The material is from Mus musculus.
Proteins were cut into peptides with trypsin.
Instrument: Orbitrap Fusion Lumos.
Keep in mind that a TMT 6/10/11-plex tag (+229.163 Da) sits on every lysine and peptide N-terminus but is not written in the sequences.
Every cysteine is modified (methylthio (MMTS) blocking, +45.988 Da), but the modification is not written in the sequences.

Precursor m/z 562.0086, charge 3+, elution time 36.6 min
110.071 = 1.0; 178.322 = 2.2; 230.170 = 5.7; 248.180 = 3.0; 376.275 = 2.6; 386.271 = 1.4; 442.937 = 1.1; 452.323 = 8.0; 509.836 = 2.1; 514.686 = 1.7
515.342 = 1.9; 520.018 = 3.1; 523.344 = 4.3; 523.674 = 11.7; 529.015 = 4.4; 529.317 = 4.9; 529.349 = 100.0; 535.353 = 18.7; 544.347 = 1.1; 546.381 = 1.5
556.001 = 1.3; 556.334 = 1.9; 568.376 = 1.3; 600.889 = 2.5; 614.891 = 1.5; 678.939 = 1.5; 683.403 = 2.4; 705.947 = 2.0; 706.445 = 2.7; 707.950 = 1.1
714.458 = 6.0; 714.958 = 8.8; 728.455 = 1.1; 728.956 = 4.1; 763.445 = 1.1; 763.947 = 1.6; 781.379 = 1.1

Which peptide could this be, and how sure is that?
RLS[+79.9663]DKGLK
Confidence in the match: confident, 99%

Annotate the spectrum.
376.275	y1
546.381	y3
452.323	y4^2
509.836	y5^2
386.271	b1
781.379	b4
544.347	y6-H3PO4^2
600.889	y7-H3PO4^2
568.376	b3-H3PO4
683.403	b4-H3PO4
529.349	prec-H3PO4^3
556.001	prec-H2O^3
556.334	prec-NH3^3
230.170	intact tag

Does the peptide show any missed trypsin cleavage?
The sequence shows 2: after R1 and K5.

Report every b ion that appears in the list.
b1 and b4.

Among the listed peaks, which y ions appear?
y1, y3, y4 and y5.